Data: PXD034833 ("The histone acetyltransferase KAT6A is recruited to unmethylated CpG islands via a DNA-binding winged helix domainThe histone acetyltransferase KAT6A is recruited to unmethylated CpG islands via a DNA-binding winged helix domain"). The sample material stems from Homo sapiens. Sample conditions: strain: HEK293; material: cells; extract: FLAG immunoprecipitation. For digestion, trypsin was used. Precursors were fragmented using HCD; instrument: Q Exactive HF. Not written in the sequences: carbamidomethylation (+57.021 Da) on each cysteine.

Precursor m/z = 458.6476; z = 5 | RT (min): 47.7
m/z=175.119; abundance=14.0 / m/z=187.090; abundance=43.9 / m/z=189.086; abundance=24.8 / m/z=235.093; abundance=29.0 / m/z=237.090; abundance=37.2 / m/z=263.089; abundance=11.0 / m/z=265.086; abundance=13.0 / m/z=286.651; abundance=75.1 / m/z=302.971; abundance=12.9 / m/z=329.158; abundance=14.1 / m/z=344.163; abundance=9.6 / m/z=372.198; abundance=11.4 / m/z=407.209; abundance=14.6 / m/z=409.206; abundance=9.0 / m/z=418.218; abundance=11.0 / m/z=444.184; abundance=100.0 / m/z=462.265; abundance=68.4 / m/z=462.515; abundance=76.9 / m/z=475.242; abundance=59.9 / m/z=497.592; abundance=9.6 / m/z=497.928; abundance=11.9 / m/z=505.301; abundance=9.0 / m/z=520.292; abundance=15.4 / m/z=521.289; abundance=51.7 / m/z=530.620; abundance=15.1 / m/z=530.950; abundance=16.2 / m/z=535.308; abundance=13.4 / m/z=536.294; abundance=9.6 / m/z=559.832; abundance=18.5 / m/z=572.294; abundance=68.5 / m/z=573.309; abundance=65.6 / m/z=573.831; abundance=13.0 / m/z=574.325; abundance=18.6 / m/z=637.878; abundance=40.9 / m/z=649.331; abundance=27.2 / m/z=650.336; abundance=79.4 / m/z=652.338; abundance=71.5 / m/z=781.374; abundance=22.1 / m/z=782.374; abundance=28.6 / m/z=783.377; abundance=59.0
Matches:
1) RGDDSRPGPWRPLVKPGGWR: very high
PTMs: none
Formula: C102H157N35O26
Bond coverage: 10 of 19
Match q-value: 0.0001
Protein match: Eukaryotic translation initiation factor 3 subunit A (EIF3A, Q14152)
Precursor neutral mass: 2288.202 Da
Order taken from the database: R1-D3, S5-R6, P7-R11, P12-L13, G18-W19
Ion assignments: {"y1": 175.119, "y5^2+": 286.651, "b3": 329.158, "b6^2+": 344.163, "y3": 418.218, "b4": 444.184, "y4": 475.242, "b13^3+": 497.592, "b13^3+ M+1": 497.928, "y9^2+": 505.301, "b14^3+": 530.620, "b14^3+ M+1": 530.950, "y5": 572.294, "b15^3+": 573.309}